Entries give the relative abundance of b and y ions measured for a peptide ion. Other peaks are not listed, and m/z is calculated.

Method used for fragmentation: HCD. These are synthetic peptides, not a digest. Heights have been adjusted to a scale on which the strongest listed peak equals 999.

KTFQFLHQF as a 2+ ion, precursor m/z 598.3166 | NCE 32
166.086; 500 = y1 / 230.150; 118 = b2 / 294.145; 294 = y2 / 431.204; 734 = y3
451.748; 176 = b7(2+) / 515.777; 411 = b8(2+) / 544.288; 176 = y4 / 652.345; 118 = b5
691.356; 235 = y5 / 765.429; 352 = b6 / 819.415; 176 = y6 / 902.488; 999 = b7
966.483; 500 = y7 / 1067.531; 558 = y8

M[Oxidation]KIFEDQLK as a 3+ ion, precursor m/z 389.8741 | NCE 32
147.113; 999 = y1 / 195.114; 100 = b3(2+) / 260.197; 569 = y2 / 276.138; 240 = b2
388.255; 150 = y3 / 389.222; 340 = b3 / 390.200; 460 = y6(2+) / 503.282; 639 = y4
536.290; 90 = b4 / 632.325; 340 = y5 / 779.393; 80 = y6

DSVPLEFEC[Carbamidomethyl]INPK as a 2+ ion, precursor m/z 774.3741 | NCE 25
203.066; 30 = b2 / 244.166; 40 = y2 / 302.135; 20 = b3 / 358.208; 40 = y3
623.810; 999 = y10(2+) / 631.323; 30 = y5 / 673.345; 60 = y11(2+) / 760.366; 40 = y6
907.434; 110 = y7 / 1036.477; 120 = y8 / 1149.561; 40 = y9 / 1246.614; 320 = y10

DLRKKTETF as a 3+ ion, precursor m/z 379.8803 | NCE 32
166.086; 999 = y1 / 229.118; 40 = b2 / 267.134; 70 = y2 / 321.208; 80 = b5(2+)
371.732; 100 = b6(2+) / 385.219; 170 = b3 / 436.253; 150 = b7(2+) / 455.261; 40 = y7(2+)
486.777; 160 = b8(2+) / 513.314; 130 = b4 / 641.409; 170 = b5 / 742.457; 70 = b6
871.500; 50 = b7

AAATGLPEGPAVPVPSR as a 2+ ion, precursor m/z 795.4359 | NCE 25
143.081; 20 = b2 / 214.119; 30 = b3 / 315.166; 40 = b4 / 359.204; 180 = y3
372.188; 120 = b5 / 440.256; 80 = y9(2+) / 458.272; 40 = y4 / 485.272; 390 = b6
553.304; 330 = y11(2+) / 555.325; 390 = y5 / 609.846; 50 = y12(2+) / 654.393; 20 = y6
688.880; 30 = y14(2+) / 711.367; 20 = b8 / 724.399; 20 = y15(2+) / 768.389; 20 = b9
822.483; 70 = y8 / 879.505; 90 = y9 / 936.479; 10 = b11 / 1008.547; 30 = y10
1035.547; 80 = b12 / 1105.600; 999 = y11 / 1218.684; 20 = y12 / 1231.668; 30 = b14
1275.706; 50 = y13

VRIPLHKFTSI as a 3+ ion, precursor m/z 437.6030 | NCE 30
110.071; 490 = imm. H / 132.102; 969 = y1 / 219.134; 410 = y2 / 233.660; 120 = b4(2+)
256.177; 210 = b2 / 358.732; 300 = b6(2+) / 366.706; 210 = y6(2+) / 369.261; 999 = b3
422.779; 809 = b7(2+) / 466.314; 90 = b4 / 471.774; 40 = y8(2+) / 496.314; 849 = b8(2+)
546.837; 420 = b9(2+) / 579.398; 879 = b5 / 590.353; 829 = b10(2+) / 595.345; 240 = y5
716.457; 669 = b6 / 732.404; 220 = y6 / 844.552; 90 = b7

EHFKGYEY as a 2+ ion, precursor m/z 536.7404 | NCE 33
182.081; 999 = y1 / 267.109; 779 = b2 / 311.124; 80 = y2 / 381.682; 110 = b6(2+)
414.177; 340 = b3 / 446.203; 130 = b7(2+) / 472.219; 410 = y7(2+) / 542.272; 50 = b4
599.294; 80 = b5 / 659.304; 170 = y5 / 762.357; 220 = b6 / 806.372; 450 = y6
891.400; 160 = b7 / 943.431; 40 = y7

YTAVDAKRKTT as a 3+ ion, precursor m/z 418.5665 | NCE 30
120.066; 30 = y1 / 221.113; 30 = y2 / 265.118; 80 = b2 / 352.724; 250 = y6(2+)
410.238; 290 = y7(2+) / 459.772; 260 = y8(2+) / 495.291; 579 = y9(2+) / 505.309; 30 = y4
545.814; 999 = y10(2+) / 633.404; 40 = y5 / 704.441; 90 = y6 / 819.468; 260 = y7
918.537; 60 = y8

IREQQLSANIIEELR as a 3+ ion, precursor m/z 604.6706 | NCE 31
175.119; 80 = y1 / 264.150; 40 = b4(2+) / 270.192; 30 = b2 / 288.203; 180 = y2
328.180; 110 = b5(2+) / 330.190; 40 = y5(2+) / 384.722; 50 = b6(2+) / 399.235; 30 = b3
417.246; 140 = y3 / 428.238; 90 = b7(2+) / 463.756; 30 = b8(2+) / 520.778; 80 = b9(2+)
527.294; 110 = b4 / 546.288; 649 = y4 / 577.320; 140 = b10(2+) / 655.352; 360 = b5
659.372; 999 = y5 / 768.436; 170 = b6 / 772.456; 180 = y6 / 855.468; 100 = b7
886.499; 230 = y7 / 926.505; 130 = b8 / 957.536; 110 = y8 / 1040.548; 280 = b9
1044.568; 150 = y9 / 1153.632; 60 = b10 / 1157.652; 10 = y10

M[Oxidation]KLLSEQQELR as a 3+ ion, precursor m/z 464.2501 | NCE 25
175.119; 190 = y1 / 273.156; 60 = y4(2+) / 276.138; 90 = b2 / 288.203; 360 = y2
295.173; 30 = b5(2+) / 337.185; 120 = y5(2+) / 359.694; 130 = b6(2+) / 389.222; 170 = b3
401.706; 20 = y6(2+) / 417.246; 629 = y3 / 423.723; 140 = b7(2+) / 445.222; 40 = y7(2+)
487.752; 50 = b8(2+) / 502.306; 320 = b4 / 545.304; 999 = y4 / 552.274; 40 = b9(2+)
589.338; 170 = b5 / 622.354; 30 = y10(2+) / 673.363; 340 = y5 / 718.380; 210 = b6
802.405; 40 = y6 / 846.439; 60 = b7 / 889.437; 20 = y7